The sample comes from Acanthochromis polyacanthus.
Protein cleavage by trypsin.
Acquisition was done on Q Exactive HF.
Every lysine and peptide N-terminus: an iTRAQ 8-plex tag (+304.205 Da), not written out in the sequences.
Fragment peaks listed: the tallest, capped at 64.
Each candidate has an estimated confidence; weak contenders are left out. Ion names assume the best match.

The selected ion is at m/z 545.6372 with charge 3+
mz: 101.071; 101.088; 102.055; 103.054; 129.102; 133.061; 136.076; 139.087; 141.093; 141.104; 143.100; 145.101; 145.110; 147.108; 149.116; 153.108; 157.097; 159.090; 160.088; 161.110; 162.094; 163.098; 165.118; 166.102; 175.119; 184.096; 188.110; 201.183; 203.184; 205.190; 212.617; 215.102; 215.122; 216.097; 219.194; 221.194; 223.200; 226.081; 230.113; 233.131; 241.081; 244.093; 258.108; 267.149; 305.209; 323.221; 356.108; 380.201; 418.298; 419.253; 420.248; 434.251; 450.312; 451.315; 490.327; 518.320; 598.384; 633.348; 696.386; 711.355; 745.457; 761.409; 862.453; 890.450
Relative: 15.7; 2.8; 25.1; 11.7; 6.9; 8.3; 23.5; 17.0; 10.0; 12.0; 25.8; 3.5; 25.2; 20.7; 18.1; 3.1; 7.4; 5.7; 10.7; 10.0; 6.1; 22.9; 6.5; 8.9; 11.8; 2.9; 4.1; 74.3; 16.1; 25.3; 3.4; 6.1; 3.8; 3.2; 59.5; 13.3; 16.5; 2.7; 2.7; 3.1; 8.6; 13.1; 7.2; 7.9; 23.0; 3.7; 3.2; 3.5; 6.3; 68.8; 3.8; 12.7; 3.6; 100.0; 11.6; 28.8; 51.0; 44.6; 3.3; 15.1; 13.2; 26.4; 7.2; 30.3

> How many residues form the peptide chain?
Peptide length = 8 residues.

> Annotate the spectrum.
451.315 is y1, 598.384 is y2, 745.457 is y3, 419.253 is b1, 518.320 is b2, 633.348 is b3, 761.409 is b4, 890.450 is b5, 490.327 is a2, 862.453 is a5, 101.071 is imm. Q, 102.055 is imm. E, 305.209 is intact tag

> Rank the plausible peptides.
NVDQEFFK
Probability: 99%

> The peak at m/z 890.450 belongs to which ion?
That's b5 at m/z 890.450, in other words the first 5 residues (NVDQE), charge 1+.

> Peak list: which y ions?
y1, y2 and y3.